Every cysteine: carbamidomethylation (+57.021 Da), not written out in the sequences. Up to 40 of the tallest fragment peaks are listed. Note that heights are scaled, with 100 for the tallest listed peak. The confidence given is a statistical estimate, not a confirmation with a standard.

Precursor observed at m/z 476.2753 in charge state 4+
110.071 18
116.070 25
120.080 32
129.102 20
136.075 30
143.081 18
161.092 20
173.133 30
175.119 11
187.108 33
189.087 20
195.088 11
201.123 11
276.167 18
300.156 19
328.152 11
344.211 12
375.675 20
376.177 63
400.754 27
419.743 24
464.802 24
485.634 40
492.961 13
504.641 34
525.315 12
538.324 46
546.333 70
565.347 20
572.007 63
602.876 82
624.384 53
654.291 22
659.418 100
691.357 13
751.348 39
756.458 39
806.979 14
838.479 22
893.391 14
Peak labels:
- y1, 175.119
- y2(2+), 173.133
- y6(2+), 344.211
- y7(2+), 400.754
- y8(2+), 464.802
- y9(2+), 546.333
- y10(2+), 602.876
- y11(2+), 659.418
- y12(3+), 485.634
- y13(2+), 756.458
- y13(3+), 504.641
- y14(2+), 806.979
- y14(3+), 538.324
- y15(3+), 572.007
- b2, 189.087
- a2, 161.092
- internal GH, 195.088
- immonium H, 110.071
- immonium Y, 136.075
Peptide: STTTGHLIYKLGGIDK[Trimethyl]R [fairly confident, 85%]
Modified residues: trimethylation on K16 | Elemental formula: C85H144N24O25 | Monoisotopic mass: 1901.0734 Da | Bonds covered: 12 of 16 | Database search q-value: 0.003 | Precursor neutral mass: 1901.072 Da

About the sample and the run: Organism of origin: Toxoplasma gondii ME49. Protease for the digest: trypsin. Mass spectrometer used: Orbitrap Eclipse.